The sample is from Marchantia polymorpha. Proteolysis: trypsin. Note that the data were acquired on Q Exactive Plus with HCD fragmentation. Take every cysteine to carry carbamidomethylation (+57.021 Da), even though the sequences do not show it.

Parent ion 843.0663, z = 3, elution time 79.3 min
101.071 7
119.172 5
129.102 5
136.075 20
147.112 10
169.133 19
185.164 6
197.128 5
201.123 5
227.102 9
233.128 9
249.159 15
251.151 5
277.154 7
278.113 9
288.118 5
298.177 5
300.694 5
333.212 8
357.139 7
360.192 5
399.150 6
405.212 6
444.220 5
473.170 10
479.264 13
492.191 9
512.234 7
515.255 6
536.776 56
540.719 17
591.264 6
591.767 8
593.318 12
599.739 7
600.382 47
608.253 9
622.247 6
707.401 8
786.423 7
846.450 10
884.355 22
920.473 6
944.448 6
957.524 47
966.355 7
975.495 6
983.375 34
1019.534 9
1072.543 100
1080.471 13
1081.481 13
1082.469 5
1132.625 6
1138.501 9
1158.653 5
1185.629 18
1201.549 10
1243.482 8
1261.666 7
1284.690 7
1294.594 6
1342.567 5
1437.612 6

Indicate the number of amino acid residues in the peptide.
Number of residues: 21.

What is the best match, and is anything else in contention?
YLQM(ox)SDDNPYVIPEMDPSLRK (secure, 99%)

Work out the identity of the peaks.
101.071 (imm. Q), 129.102 (y1-H2O), 136.075 (imm. Y), 147.112 (y1), 201.123 (internal SL), 227.102 (internal PE), 249.159 (a2), 277.154 (b2), 298.177 (internal PSL), 300.694 (y5^2), 360.192 (internal PYV), 405.212 (b3), 473.170 (internal PEMD), 536.776 (y9^2), 593.318 (y10^2), 600.382 (y5), 622.247 (b5-NH3), 846.450 (y7), 966.355 (b8-NH3), 975.495 (y8), 983.375 (b8), 1072.543 (y9), 1185.629 (y10), 1243.482 (b10), 1284.690 (y11), 1342.567 (b11)

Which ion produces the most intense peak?
The identity of the m/z 1072.543 peak is y9: the last 9 residues (PEMDPSLRK), charge 1+.

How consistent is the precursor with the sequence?
The theoretical value, m/z 843.0663, yields a relative error of 0.0 ppm.

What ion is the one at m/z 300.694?
Ion: y5^2. m/z: 300.694. Corresponds to the last 5 residues (PSLRK), charge 2+.

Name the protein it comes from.
2-oxoglutarate dehydrogenase, mitochondrial (AXG93_4188s1010, A0A176WDE6), residues 803 to 823.